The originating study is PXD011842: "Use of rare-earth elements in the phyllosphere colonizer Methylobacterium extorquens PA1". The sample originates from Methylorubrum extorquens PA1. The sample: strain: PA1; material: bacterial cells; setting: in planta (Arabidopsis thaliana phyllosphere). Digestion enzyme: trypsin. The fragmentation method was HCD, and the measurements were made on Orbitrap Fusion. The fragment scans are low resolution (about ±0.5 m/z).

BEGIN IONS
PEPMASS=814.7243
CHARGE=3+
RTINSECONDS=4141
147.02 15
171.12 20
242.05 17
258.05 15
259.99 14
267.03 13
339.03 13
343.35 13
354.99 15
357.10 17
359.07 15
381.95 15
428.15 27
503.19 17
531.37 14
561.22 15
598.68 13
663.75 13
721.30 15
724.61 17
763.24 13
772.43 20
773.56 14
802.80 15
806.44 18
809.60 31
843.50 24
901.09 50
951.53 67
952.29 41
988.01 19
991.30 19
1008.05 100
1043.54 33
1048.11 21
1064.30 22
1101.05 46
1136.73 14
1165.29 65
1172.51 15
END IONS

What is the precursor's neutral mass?
2441.151 Da, obtained as 3 × (m/z − 1.00728).

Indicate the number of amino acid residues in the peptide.
The peptide has 22 residues.

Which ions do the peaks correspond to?
y6 772.43
y12^2 721.30
y14^2 843.50
y15^2 901.09
y16^2 951.53
y17^2 1008.05
y19^2 1101.05
y20^2 1136.73
y21^2 1165.29
b2 171.12
b3 242.05
b4 357.10
b5 428.15
b4-H2O 339.03
y8 or y18^2 1043.54

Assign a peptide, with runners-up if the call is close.
IGADALTDDEGVELRDPDQAWR
Confidence: 0.99

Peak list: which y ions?
y6, y12, y14, y15, y16, y17, y19, y20 and y21.

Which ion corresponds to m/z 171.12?
m/z 171.12 represents b2, namely the first 2 residues (IG), charge 1+.

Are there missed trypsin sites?
1 skipped, after R15.